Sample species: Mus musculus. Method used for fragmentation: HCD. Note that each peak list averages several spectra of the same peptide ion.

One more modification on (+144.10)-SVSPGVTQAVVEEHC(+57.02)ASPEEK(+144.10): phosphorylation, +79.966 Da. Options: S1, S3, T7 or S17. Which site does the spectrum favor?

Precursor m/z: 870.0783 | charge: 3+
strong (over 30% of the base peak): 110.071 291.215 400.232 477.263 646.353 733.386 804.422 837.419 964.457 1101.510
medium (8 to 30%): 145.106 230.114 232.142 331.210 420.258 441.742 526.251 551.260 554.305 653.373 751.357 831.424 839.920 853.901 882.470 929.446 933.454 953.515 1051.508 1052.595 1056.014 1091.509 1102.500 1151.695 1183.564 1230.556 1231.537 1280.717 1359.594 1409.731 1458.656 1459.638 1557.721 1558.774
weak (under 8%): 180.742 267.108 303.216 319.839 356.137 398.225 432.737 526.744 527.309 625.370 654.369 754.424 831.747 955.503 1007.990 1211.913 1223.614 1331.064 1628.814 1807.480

The site is S3: (+144.10)-SVS(+79.97)PGVTQAVVEEHC(+57.02)ASPEEK(+144.10). Compatible with b1 at 232.142 and b2 at 331.210: S3. Not compatible: S1. b6 at 751.357 and y18++ at 1056.014 will fit S3 but will not fit T7. Placement on S3 fits y5 at 733.386, y6 at 804.422 and y7 at 964.457; placement on S17 does not.

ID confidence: 99%
Annotated peaks: 110.071 -> imm H, 145.106 -> whole tag, 230.114 -> internal TQ, 232.142 -> b1, 267.108 -> internal EH, 291.215 -> y1, 303.216 -> a2, 331.210 -> b2, 400.232 -> b3-H3PO4, 420.258 -> y2, 551.260 -> y8++, 554.305 -> b5-H3PO4, 646.353 -> y4, 653.373 -> b6-H3PO4, 654.369 -> b6-H3PO4 isotope, 733.386 -> y5, 751.357 -> b6, 754.424 -> b7-H3PO4, 804.422 -> y6, 837.419 -> precursor-H3PO4+++, 929.446 -> y15++, 953.515 -> b9-H3PO4, 964.457 -> y7, 1052.595 -> b10-H3PO4, 1056.014 -> y18++, 1101.510 -> y8, 1102.500 -> y8 isotope, 1230.556 -> y9, 1359.594 -> y10, 1409.731 -> b13-H3PO4, 1458.656 -> y11, 1459.638 -> y11 isotope, 1557.721 -> y12